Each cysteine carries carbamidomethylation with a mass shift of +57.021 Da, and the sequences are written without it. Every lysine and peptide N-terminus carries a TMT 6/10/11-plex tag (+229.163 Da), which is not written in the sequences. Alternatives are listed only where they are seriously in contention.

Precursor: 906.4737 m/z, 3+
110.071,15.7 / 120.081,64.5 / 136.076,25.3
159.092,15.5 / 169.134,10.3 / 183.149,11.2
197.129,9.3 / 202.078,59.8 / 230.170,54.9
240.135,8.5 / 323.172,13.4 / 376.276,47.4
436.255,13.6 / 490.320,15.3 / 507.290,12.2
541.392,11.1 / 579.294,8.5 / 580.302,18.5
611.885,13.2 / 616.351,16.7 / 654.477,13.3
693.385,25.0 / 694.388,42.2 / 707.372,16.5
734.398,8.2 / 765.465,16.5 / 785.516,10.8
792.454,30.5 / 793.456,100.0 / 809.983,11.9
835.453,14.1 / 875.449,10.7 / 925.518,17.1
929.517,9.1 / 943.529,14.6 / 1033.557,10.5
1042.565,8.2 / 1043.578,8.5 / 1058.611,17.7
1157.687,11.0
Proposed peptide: LITNEENEDFFTIDAFVNK
Confidence: tentative, 55%
Fragment annotation: immonium F at 120.081, cleaved tag at 230.170, y1 at 376.276, y2 at 490.320, y10-17^2 at 707.372, b6 at 929.517, b7 at 1043.578

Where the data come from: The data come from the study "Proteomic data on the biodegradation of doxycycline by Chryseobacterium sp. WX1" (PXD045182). The sample was obtained from Chryseobacterium sp. P567. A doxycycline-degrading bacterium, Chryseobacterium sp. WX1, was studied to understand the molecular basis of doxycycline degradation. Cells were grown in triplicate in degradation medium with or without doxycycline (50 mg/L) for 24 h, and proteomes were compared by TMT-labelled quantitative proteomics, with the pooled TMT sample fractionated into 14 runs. The sample: strain: WX1; material: cells; time: 24 h; medium: doxycycline degradation medium. The proteins were cleaved with trypsin. The peptide ions were fragmented by HCD; the mass spectrometer was Orbitrap Exploris 480.